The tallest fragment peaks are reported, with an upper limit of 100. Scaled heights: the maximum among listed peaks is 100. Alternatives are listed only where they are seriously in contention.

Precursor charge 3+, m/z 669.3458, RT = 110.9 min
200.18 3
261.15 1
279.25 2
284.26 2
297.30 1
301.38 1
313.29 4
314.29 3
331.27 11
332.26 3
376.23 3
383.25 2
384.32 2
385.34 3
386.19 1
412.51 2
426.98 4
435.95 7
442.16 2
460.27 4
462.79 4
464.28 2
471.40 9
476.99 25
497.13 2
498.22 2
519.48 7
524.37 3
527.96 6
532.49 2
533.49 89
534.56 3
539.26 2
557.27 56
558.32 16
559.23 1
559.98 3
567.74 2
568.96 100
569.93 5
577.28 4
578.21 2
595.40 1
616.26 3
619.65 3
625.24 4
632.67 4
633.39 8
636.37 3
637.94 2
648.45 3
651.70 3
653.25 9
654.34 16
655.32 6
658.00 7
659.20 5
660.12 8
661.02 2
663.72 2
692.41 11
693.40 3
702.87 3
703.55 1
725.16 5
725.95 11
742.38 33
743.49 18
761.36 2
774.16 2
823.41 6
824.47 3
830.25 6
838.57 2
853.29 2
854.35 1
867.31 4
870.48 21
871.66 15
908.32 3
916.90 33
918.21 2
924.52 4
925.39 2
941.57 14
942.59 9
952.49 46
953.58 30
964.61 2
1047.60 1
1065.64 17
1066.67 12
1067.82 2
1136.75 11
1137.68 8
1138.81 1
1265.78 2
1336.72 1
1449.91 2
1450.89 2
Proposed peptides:
1. (+229.16)-AYIDMEIAQANPEGVR: secure, 99%
Chemical formula: C84[13C]4H141N22[15N]O28S | Bond coverage: 12 of 15 | Measured neutral mass: 2005.016 Da
Identified fragments:
313.29: y3-H2O
331.27: y3
435.95: y8++
460.27: y4
464.28: b2
471.40: y9++
476.99: b6++
527.96: y10++
533.49: b7++
539.26: y5-H2O
557.27: y5
558.32: y5 13C
568.96: b8++
577.28: b3
654.34: y6-NH3
655.32: y6-NH3 13C
658.00: y12++
692.41: b4
693.40: b4 13C
742.38: y7
743.49: y7 13C
823.41: b5
824.47: b5 13C
838.57: b13++
870.48: y8
916.90: b15++
941.57: y9
942.59: y9 13C
952.49: b6
953.58: b6 13C
1065.64: b7
1066.67: b7 13C
1136.75: b8
1137.68: b8 13C
1449.91: b11
1450.89: b11 13C

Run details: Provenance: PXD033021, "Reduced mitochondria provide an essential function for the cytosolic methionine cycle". Organism of origin: Paratrimastix pyriformis. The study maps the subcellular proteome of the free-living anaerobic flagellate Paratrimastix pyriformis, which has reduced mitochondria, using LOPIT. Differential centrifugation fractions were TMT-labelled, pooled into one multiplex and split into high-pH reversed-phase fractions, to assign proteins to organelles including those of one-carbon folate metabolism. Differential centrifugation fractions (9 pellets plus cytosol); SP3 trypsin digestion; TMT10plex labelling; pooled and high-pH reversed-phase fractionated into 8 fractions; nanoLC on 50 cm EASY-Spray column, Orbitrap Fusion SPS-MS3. Conditions of this sample: material: cells; tmt channels: differential centrifugation subcellular fractions (LOPIT). The protease used was trypsin. Acquisition details: instrument Orbitrap Fusion, fragmentation CID. Fragment m/z values are accurate only to about 0.5.